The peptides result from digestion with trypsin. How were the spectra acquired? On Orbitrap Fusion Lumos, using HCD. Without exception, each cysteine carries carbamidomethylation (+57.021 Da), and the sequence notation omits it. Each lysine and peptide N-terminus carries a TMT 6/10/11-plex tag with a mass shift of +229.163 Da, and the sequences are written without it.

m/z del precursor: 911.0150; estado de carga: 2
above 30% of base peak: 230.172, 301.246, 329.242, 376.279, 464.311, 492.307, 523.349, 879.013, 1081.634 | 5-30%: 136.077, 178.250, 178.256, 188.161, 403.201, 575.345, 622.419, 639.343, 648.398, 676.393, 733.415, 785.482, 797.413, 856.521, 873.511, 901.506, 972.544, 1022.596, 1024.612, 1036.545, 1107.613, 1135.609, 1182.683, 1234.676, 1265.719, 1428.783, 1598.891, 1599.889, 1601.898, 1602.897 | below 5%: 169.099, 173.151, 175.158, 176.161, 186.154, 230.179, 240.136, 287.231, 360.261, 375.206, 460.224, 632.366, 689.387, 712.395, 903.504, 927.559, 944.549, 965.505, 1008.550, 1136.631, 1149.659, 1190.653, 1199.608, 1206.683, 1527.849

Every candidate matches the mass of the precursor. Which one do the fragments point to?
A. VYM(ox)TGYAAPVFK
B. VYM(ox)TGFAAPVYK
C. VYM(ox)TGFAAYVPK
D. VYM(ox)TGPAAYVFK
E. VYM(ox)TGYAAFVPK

Choice D (VYM(ox)TGPAAYVFK).

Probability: 0.99
Matched peaks:
136.077	immonium Y
169.099	int. PA
230.172	whole tag
240.136	int. PAA
301.246	a1
329.242	b1
376.279	y1
403.201	int. PAAY
464.311	a2
492.307	b2
523.349	y2
575.345	b3-CH4SO
622.419	y3
639.343	b3
676.393	b4-CH4SO
733.415	b5-CH4SO
785.482	y4
797.413	b5
856.521	y5
879.013	parent-CH4SO^2
901.506	b7-CH4SO
927.559	y6
965.505	b7
972.544	b8-CH4SO
1008.550	a8
1024.612	y7
1036.545	b8
1081.634	y8
1135.609	b9-CH4SO
1182.683	y9
1199.608	b9
1234.676	b10-CH4SO
1265.719	y10-CH4SO
1428.783	y11-CH4SO